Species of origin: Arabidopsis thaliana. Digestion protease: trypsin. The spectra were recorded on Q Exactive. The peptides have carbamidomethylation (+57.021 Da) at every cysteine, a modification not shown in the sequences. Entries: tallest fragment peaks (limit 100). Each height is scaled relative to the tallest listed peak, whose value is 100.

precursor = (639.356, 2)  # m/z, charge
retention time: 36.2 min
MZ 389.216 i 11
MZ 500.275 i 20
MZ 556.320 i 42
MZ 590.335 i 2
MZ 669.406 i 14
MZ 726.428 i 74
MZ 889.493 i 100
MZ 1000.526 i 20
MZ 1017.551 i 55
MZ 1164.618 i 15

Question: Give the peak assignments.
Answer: 556.320 y6, 669.406 y7 +L, 726.428 y8 +G, 889.493 y9 +Y, 1017.551 y10 +Q, 1164.618 y11 +F, 389.216 b3 +IFQ, 1000.526 y10-NH3

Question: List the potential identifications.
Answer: IFQYGLGGGIPR, secure, 99%

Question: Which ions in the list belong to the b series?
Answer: b3.

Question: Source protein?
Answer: Acclimation of photosynthesis to environment (APE1, A0A219HZL6), residues 195 to 206 (shared; other genes: 5).

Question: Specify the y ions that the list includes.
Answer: y6, y7, y8, y9, y10 and y11.